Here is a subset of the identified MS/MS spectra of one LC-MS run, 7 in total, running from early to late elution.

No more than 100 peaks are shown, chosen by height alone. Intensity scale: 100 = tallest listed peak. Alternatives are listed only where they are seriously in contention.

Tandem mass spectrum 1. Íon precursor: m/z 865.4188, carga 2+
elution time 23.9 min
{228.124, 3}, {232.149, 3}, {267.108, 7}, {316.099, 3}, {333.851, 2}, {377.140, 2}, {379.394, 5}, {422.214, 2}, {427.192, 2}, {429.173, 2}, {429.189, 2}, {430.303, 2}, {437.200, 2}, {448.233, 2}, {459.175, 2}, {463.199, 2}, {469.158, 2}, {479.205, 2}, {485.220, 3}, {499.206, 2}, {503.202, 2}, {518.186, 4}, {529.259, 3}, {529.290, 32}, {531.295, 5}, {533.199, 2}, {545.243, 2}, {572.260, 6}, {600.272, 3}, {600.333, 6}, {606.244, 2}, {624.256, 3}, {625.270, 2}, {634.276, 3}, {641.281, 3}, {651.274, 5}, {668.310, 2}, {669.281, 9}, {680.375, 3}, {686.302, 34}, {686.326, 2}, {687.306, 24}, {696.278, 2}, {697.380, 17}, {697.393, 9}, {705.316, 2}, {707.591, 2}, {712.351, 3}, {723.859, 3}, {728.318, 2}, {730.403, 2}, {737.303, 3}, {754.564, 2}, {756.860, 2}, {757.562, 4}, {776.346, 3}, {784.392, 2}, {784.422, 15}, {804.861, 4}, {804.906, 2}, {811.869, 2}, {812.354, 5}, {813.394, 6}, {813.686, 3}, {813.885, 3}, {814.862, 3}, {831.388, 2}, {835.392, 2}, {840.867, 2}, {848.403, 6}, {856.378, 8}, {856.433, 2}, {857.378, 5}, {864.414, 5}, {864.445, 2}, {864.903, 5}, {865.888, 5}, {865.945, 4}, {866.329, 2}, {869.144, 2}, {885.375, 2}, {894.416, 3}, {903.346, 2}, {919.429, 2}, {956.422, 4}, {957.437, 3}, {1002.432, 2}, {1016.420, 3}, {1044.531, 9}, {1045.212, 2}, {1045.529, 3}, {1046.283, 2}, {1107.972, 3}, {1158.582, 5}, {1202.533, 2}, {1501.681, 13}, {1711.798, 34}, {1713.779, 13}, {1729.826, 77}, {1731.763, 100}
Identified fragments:
529.290  y5
600.333  y6
697.393  y7
784.422  y8
1044.531  y10
1158.582  y11
572.260  b5
686.302  b6
680.375  y7-NH3
668.310  b6-H2O
669.281  b6-NH3
1016.420  b9-NH3
856.433  precursor-H2O^2
1729.826  precursor
687.306  b6 isotope
1045.529  y10 isotope
Call: LNTNENPYSPAPGVEK
Estimated confidence: very strong
Close rivals: none
Chemical formula: C75H116N20O27; Calculated mass: 1728.8319 Da; Error: -5.1 ppm

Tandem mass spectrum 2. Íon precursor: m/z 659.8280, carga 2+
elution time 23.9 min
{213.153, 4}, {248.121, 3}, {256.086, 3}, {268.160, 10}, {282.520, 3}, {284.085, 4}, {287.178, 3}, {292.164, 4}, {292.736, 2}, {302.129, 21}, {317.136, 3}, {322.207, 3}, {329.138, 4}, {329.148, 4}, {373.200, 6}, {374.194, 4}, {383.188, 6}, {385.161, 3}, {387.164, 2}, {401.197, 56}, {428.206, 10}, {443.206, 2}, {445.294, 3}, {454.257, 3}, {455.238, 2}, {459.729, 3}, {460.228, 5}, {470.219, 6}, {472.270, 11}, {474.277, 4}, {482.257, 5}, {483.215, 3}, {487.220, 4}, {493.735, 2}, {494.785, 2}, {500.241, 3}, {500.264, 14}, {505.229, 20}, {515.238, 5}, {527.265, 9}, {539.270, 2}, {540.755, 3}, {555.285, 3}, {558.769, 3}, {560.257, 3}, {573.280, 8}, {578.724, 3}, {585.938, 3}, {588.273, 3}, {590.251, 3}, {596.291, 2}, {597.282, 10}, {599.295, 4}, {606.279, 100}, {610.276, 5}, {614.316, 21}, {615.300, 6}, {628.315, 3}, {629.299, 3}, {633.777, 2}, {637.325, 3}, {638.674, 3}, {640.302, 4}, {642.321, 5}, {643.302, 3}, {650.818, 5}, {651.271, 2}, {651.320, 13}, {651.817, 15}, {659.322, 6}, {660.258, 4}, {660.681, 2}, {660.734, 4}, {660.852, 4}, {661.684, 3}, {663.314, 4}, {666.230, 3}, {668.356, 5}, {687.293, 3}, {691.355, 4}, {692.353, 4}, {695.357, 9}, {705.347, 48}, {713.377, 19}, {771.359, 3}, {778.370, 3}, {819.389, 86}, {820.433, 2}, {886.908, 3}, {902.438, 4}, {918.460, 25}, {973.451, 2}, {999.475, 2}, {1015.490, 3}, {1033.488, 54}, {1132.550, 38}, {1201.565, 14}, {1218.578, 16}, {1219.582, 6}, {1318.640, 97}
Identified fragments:
505.229  y4
606.279  y5
705.347  y6
819.389  y7
918.460  y8
459.729  y8^2
1033.488  y9
1132.550  y10
401.197  b4
500.264  b5
614.316  b6
713.377  b7
487.220  y4-H2O
588.273  y5-H2O
1015.490  y9-H2O
1201.565  y11-H2O
268.160  b3-H2O
383.188  b4-H2O
482.257  b5-H2O
596.291  b6-H2O
597.282  b6-NH3
695.357  b7-H2O
472.270  a5
650.818  precursor-H2O^2
651.320  precursor-NH3^2
651.817  precursor-NH3^2 isotope
Call: VSVDVNVTNTDR
Estimated confidence: very strong
Close rivals: none
Chemical formula: C53H91N17O22; Calculated mass: 1317.6525 Da; Error: -8.3 ppm

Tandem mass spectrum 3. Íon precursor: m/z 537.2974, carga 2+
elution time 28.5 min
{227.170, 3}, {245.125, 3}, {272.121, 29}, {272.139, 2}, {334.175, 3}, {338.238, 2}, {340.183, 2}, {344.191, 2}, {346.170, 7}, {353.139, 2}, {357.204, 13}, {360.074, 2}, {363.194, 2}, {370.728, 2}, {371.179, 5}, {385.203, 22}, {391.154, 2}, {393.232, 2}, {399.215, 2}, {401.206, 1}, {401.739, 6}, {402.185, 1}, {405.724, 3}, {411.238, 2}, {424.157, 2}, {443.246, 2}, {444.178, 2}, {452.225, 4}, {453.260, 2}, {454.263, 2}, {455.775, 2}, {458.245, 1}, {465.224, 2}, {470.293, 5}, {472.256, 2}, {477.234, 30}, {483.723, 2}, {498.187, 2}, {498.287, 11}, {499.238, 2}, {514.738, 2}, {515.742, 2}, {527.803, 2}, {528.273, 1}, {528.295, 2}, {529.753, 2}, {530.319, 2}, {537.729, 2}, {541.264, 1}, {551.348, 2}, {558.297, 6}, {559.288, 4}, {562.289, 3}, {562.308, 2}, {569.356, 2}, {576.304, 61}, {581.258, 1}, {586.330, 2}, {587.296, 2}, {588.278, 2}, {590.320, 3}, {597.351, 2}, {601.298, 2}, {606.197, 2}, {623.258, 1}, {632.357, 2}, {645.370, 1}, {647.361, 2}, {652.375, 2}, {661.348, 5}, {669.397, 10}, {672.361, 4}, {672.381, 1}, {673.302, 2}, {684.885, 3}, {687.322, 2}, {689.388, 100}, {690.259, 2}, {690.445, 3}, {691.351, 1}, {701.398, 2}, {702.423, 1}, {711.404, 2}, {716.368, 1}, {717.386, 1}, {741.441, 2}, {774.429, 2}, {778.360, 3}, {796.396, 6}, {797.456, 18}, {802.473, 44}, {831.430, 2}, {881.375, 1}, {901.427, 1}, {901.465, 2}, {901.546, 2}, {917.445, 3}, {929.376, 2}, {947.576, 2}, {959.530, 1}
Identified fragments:
363.194  y3
477.234  y4
576.304  y5
689.388  y6
802.473  y7
401.739  y7^2
901.546  y8
272.121  b3
385.203  b4
498.287  b5
597.351  b6
711.404  b7
245.125  y2-NH3
346.170  y3-NH3
558.297  y5-H2O
672.361  y6-NH3
393.232  y7-NH3^2
470.293  a5
569.356  a6
528.295  precursor-H2O^2
Call: DGVILVNTSR
Estimated confidence: very strong
Close rivals: none
Chemical formula: C45H80N14O16; Calculated mass: 1072.5877 Da; Error: -6.9 ppm

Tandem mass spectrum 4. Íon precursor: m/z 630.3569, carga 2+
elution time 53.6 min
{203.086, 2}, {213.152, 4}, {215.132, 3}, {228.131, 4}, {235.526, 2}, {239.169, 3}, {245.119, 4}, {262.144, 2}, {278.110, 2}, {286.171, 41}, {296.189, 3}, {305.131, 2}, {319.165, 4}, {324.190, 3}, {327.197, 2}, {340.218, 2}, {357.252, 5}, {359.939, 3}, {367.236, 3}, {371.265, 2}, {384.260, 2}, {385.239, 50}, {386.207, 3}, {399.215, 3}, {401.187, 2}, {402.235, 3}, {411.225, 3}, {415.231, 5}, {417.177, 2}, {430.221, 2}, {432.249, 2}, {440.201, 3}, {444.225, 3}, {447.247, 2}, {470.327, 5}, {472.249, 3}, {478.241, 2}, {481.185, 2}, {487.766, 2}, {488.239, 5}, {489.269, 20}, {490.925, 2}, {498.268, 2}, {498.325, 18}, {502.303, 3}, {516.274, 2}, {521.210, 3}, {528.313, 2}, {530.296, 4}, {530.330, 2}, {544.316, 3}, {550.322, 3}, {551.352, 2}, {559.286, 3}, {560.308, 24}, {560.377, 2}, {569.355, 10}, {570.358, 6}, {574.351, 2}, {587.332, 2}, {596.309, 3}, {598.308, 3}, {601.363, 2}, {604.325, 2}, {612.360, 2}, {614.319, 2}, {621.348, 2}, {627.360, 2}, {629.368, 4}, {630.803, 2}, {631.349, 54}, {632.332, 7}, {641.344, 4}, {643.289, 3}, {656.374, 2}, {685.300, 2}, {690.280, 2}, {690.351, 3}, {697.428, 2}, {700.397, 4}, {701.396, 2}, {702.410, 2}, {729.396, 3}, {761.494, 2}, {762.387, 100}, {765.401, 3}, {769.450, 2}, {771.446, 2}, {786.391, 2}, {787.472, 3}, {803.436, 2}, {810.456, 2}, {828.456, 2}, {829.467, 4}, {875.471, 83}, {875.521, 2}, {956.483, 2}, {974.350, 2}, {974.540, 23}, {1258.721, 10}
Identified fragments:
262.144  y2
319.165  y3
432.249  y4
489.269  y5
560.308  y6
762.387  y8
875.471  y9
974.540  y10
487.766  y10^2
544.316  y11^2
286.171  b3
385.239  b4
498.325  b5
700.397  b7
771.446  b8
828.456  b9
245.119  y2-NH3
415.231  y4-NH3
472.249  y5-NH3
614.319  y7-NH3
367.236  b4-H2O
810.456  b9-H2O
470.327  a5
621.348  precursor-H2O^2
228.131  int. GIG
701.396  b7 isotope
Call: TALVIMAAGIGSR
Estimated confidence: very strong
Close rivals: none
Chemical formula: C54H98N16O16S; Calculated mass: 1258.7067 Da; Error: -5.9 ppm

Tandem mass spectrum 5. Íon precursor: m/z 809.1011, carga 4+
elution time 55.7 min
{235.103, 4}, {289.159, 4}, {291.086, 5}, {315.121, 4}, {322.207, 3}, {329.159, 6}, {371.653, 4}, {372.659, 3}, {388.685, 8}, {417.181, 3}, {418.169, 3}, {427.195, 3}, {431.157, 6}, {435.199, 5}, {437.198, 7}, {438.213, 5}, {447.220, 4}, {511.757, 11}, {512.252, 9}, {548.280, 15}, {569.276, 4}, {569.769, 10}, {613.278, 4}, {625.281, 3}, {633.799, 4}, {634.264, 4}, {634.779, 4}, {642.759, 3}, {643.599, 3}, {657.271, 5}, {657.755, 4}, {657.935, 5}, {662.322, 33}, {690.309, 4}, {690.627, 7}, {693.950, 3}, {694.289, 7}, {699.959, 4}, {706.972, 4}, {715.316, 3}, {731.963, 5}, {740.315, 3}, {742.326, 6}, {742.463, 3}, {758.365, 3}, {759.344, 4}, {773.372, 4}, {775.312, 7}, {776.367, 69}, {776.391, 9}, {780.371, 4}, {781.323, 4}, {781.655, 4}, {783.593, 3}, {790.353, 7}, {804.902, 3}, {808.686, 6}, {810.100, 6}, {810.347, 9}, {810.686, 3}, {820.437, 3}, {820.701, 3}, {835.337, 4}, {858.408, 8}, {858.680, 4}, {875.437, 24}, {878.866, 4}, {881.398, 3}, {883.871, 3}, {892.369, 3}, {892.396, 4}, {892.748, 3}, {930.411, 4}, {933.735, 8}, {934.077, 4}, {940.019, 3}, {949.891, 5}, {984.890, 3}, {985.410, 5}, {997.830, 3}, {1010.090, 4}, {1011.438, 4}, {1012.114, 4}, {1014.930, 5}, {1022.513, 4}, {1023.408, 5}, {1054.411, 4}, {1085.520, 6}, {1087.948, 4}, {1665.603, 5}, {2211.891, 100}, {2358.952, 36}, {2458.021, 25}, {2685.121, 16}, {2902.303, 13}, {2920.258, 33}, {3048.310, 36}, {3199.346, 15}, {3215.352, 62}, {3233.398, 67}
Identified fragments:
435.199  y3
548.280  y4
662.322  y5
776.367  y6
388.685  y6^2
875.437  y7
438.213  y7^2
1022.513  y8
511.757  y8^2
569.276  y9^2
790.353  y13^2
892.396  y24^3
3048.310  y27
984.890  b19^2
2211.891  b21
2358.952  b22
2458.021  b23
933.735  b26^3
418.169  y3-NH3
759.344  y6-NH3
858.408  y7-NH3
642.759  b12-H2O^2
3233.398  precursor
447.220  int. EGLF
934.077  b26^3 isotope
Call: NAEDEGLFMSHASHGAQDAQDFVNNIQC[Carbamidomethyl]K
Estimated confidence: strong
Close rivals: none
Chemical formula: C134H201N41O49S2; Calculated mass: 3232.3938 Da; Error: -5.7 ppm

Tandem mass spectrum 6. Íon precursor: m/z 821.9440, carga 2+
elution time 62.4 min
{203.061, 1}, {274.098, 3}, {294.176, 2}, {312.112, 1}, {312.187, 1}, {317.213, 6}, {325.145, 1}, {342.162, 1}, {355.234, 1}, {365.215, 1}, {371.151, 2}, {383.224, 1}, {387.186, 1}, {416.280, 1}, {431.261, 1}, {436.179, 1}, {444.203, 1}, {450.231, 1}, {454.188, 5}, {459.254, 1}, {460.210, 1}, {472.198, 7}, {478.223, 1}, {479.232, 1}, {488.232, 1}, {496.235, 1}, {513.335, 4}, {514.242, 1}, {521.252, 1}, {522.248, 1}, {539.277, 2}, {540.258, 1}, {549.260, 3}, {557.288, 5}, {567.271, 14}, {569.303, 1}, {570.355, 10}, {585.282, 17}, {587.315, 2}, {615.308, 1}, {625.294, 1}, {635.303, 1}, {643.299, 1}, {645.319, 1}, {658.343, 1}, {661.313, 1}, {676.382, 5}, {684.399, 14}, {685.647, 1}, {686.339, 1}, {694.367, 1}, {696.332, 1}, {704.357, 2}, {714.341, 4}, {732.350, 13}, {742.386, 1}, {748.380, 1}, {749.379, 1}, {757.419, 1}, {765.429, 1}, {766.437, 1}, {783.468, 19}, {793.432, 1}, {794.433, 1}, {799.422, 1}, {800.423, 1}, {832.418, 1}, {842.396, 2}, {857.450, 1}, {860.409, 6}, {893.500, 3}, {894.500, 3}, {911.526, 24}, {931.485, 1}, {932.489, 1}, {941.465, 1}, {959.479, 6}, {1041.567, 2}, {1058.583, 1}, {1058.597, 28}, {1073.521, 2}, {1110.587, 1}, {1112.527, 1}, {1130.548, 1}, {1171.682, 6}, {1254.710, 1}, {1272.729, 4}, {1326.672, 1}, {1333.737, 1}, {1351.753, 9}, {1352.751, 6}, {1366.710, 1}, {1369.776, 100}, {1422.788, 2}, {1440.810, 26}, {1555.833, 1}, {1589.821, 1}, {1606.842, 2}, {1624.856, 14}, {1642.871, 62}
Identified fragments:
317.213  y3
416.280  y4
513.335  y5
570.355  y6
684.399  y7
783.468  y8
911.526  y9
1058.597  y10
1171.682  y11
1272.729  y12
1369.776  y13
1440.810  y14
1555.833  y15
274.098  b3
371.151  b4
472.198  b5
585.282  b6
732.350  b7
860.409  b8
959.479  b9
1073.521  b10
1130.548  b11
1326.672  b13
1041.567  y10-NH3
1254.710  y12-H2O
1351.753  y13-H2O
676.382  y13-H2O^2
1422.788  y14-H2O
454.188  b5-H2O
567.271  b6-H2O
714.341  b7-H2O
842.396  b8-H2O
941.465  b9-H2O
1112.527  b11-H2O
444.203  a5
557.288  a6
704.357  a7
832.418  a8
931.485  a9
1642.871  precursor
312.187  int. PTL
383.224  int. APTL
459.254  int. PTLF
587.315  int. PTLFQ
932.489  a9 isotope
1352.751  y13-H2O isotope
Call: SDAPTLFQVNGPVGLK
Estimated confidence: very strong
Close rivals: none
Chemical formula: C74H119N19O23; Calculated mass: 1641.8726 Da; Error: +0.5 ppm

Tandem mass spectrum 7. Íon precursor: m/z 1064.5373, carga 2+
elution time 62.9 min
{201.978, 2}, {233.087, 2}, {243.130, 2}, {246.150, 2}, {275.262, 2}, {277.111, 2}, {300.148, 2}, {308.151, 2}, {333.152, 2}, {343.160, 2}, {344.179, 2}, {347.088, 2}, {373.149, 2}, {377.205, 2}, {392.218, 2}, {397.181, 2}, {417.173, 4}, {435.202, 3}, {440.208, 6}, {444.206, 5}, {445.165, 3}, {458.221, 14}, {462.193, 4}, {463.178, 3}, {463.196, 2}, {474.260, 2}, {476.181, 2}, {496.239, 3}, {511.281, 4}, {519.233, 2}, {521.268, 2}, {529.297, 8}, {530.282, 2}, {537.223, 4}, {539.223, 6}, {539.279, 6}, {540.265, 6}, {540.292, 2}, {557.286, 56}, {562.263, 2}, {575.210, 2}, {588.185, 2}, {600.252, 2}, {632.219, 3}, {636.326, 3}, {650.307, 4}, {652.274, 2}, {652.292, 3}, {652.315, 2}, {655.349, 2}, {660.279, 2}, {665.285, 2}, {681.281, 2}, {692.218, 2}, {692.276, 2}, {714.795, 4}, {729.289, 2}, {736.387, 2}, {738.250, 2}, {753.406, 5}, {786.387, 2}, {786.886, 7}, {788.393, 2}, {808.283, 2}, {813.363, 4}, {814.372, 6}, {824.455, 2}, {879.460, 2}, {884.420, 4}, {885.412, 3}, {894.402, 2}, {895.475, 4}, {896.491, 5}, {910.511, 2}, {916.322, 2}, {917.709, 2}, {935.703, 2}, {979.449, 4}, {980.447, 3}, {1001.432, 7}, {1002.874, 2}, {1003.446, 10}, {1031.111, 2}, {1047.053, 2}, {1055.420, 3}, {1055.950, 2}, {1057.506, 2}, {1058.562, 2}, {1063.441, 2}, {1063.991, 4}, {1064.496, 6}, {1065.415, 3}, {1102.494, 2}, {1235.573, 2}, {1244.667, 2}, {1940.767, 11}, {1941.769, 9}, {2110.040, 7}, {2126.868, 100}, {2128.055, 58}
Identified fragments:
884.420  y8
786.387  y15^2
243.130  b2
344.179  b3
458.221  b4
557.286  b5
753.406  b7
824.455  b8
895.475  b9
1058.562  b10
1244.667  b12
440.208  b4-H2O
539.279  b5-H2O
540.265  b5-NH3
636.326  b6-H2O
736.387  b7-NH3
529.297  a5
2128.055  precursor
Call: EITNVPVAAYSVSGEYAMVK
Estimated confidence: strong
Close rivals: none
Chemical formula: C95H150N22O31S; Calculated mass: 2127.0558 Da; Error: +2.0 ppm

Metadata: Digest: trypsin.